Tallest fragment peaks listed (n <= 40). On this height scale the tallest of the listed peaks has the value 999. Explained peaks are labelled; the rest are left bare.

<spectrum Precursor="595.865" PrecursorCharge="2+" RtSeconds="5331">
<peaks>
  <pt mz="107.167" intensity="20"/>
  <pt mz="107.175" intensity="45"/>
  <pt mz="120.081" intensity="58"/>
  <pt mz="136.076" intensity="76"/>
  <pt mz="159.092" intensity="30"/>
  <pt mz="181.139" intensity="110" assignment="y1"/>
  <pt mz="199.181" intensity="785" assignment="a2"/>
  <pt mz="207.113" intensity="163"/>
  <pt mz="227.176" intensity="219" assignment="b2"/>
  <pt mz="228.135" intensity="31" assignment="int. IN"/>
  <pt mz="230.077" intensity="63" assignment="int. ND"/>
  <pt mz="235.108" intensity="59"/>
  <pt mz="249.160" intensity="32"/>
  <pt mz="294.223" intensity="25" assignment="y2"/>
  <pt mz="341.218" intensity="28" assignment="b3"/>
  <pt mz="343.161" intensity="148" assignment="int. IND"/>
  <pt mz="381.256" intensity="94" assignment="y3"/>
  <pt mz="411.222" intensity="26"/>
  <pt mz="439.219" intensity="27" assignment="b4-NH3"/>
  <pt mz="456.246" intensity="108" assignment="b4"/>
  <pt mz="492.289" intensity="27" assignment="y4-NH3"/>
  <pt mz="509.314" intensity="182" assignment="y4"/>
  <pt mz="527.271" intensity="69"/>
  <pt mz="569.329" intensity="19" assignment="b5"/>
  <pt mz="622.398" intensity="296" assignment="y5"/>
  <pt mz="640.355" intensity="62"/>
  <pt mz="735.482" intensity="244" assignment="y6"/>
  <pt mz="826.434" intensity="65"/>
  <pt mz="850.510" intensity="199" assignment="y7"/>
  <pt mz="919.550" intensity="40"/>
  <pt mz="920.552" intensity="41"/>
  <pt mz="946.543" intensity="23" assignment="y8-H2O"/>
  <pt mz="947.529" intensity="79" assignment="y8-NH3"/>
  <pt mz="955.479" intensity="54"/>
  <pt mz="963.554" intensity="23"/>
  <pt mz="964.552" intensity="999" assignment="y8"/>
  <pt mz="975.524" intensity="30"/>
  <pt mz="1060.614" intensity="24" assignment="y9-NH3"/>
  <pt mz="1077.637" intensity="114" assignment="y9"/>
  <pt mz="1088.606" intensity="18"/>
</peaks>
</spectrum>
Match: IINDLLQSLR(+6.02)
Confidence in the match: 99%
Formula: C46[13C]6H93N15O16; Taxon: Homo sapiens; Precursor neutral mass: 1189.715 Da

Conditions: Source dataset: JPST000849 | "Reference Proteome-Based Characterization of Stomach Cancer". Organism(s): Homo sapiens. Sample details: strain: SNU-1; material: cells; health: stomach cancer; fraction: fraction 7. Protein digestion was performed with trypsin. Acquisition: HCD on Q Exactive.